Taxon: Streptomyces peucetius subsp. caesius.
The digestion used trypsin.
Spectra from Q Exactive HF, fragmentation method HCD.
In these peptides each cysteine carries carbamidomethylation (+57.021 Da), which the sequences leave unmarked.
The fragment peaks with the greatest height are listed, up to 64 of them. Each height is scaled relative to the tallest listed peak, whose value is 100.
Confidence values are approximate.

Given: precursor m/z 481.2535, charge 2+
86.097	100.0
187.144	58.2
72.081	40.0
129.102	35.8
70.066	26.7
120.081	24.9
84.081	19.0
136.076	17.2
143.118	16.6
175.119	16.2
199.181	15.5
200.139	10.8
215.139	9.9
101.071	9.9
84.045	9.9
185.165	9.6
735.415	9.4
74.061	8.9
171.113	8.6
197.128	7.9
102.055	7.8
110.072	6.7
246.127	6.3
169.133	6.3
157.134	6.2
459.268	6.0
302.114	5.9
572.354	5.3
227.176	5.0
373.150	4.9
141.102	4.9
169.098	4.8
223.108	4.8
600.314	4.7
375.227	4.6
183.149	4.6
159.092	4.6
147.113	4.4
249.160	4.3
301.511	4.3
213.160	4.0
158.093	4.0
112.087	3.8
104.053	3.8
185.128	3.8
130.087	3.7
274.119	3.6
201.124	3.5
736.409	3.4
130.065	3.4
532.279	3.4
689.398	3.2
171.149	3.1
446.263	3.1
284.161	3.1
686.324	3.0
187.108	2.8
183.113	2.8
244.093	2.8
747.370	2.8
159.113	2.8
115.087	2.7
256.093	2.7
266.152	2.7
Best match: TLDWAKVE, favoured
Neutral mass: 960.492 Da
What each peak is:
| m/z | ion |
|---|---|
| 375.23 | y3 |
| 446.26 | y4 |
| 747.37 | y6 |
| 215.14 | b2 |
| 197.13 | b2-H2O |
| 74.06 | a1 |
| 187.14 | a2 |
| 373.15 | internal-DWA |
| 72.08 | immonium V |
| 84.05 | immonium E-H2O |
| 84.08 | immonium K-NH3 |
| 86.10 | immonium L/I |
| 102.06 | immonium E |
| 159.09 | immonium W |